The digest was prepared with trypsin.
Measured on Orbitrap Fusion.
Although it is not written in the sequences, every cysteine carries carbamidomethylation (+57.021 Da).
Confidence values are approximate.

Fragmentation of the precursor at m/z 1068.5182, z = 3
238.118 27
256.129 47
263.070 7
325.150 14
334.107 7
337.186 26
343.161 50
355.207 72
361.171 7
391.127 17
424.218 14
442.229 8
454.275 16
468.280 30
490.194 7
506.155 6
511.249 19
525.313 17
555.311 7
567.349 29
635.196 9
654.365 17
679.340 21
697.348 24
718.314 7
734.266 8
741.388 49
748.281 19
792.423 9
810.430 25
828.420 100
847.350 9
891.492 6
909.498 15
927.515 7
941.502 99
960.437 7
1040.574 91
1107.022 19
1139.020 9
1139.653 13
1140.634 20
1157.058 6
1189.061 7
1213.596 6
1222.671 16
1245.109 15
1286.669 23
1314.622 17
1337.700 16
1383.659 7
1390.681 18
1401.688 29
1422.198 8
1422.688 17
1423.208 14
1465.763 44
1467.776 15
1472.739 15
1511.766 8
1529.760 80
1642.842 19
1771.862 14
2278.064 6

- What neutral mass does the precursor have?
  M = (m/z − 1.00728) × 3 = 3202.533 Da.

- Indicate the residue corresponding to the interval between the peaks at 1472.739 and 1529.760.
  gap=57.021; residue=glycine (G); residue mass=57.021

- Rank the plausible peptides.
  ATTSPASVLVGDM[+15.9949]ADEIGADM[+15.9949]VVLSSEAVHAK
How sure: 0.99

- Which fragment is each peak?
    828.420 y8
  941.502 y9
  1040.574 y10
  1529.760 y15
  355.207 y3
  343.161 b4-H2O
  741.388 y7
  256.129 b3-H2O
  1465.763 y15-CH4SO
  468.280 internal-PASVL
  1401.688 y13
  567.349 internal-PASVLV
  810.430 b9-H2O
  697.348 b8-H2O
  1286.669 y12
  511.249 b6-H2O
  1107.022 y22-CH4SO^2
  1642.842 y16
  525.313 y5
  654.365 y6
  391.127 internal-GDM[+15.9949]A
  1422.688 y28^2 13C
  1337.700 y13-CH4SO
  1222.671 y12-CH4SO
  454.275 y4
  1472.739 y14
  909.498 b10-H2O
  1245.109 y24^2
  1771.862 y17
  1139.653 y11
  1139.020 y22^2
  1511.766 y15-H2O
  1422.198 y28^2
  334.107 internal-DM[+15.9949]A
  361.171 b4
  263.070 internal-DM[+15.9949]
  927.515 b10